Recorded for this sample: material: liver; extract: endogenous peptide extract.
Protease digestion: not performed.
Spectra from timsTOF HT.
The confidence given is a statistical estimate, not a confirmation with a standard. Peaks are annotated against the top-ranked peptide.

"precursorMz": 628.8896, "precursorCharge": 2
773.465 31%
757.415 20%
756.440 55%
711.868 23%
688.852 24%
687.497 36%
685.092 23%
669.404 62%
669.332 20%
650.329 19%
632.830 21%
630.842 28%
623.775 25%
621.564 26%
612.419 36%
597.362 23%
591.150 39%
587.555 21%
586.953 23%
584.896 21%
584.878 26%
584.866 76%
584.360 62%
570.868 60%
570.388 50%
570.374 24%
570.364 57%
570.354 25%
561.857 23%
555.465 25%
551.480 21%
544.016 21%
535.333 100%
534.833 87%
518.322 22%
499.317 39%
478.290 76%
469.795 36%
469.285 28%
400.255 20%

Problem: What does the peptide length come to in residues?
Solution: 12 residues.

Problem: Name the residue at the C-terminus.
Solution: Alanine (A).

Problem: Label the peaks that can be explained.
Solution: b4 469.285 | b6 669.404 | b7 756.440 | b9++ 478.290 | b10++ 534.833 | b11++ 584.360 | y6-H2O 570.364 | y11-NH3++ 584.866 | ISKA internal 400.255 | b10++ 13C 535.333

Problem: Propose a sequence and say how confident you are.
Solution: AIRQSISKALVA 0.99

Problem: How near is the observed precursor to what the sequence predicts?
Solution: Compared with the calculated m/z (628.8879), the error amounts to +2.7 ppm.